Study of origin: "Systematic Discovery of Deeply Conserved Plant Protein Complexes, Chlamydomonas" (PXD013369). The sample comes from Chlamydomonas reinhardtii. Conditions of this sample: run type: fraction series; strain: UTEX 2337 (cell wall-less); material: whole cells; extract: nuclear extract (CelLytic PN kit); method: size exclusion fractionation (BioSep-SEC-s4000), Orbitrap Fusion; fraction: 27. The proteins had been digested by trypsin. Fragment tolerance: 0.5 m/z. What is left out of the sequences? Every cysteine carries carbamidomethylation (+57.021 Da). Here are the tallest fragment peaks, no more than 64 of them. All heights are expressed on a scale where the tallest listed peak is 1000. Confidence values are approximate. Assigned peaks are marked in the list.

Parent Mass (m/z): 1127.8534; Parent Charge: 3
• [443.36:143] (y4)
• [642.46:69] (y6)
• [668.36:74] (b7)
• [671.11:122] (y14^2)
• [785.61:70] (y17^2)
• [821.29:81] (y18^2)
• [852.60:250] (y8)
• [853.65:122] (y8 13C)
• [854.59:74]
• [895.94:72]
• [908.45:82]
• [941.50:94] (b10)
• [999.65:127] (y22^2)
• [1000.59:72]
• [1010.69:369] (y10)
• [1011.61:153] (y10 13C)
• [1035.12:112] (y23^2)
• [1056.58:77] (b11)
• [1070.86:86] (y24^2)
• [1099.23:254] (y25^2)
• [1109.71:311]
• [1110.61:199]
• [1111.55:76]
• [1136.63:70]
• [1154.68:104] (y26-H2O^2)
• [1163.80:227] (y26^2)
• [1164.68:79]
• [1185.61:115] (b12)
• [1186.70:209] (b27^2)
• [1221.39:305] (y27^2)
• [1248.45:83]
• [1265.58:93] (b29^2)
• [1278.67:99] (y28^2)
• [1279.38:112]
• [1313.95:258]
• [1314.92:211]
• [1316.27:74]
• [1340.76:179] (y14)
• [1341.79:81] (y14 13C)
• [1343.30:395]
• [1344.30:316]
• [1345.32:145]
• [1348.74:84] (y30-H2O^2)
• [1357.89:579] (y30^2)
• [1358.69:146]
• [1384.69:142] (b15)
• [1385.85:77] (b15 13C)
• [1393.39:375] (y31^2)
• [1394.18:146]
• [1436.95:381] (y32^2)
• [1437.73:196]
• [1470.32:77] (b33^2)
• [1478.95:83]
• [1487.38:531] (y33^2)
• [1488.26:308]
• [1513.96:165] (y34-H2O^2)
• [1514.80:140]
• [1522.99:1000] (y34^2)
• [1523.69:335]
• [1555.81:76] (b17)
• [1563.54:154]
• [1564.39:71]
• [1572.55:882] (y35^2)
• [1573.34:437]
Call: THVATSASADDEGAAGNGEAGGDGTGDGTPLAQPAKK
Confidence: 0.99
Modifications: none
Molecular formula: C136H217N43O58
Monoisotopic mass: 3380.5353 Da
Error: +0.9 ppm
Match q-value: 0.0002
Source protein: Pseudouridine synthase I TruA alpha/beta domain-containing protein (CHLRE_02g086050v5, A0A2K3E0W3)
Location: 65-101
Precursor neutral mass: 3380.538 Da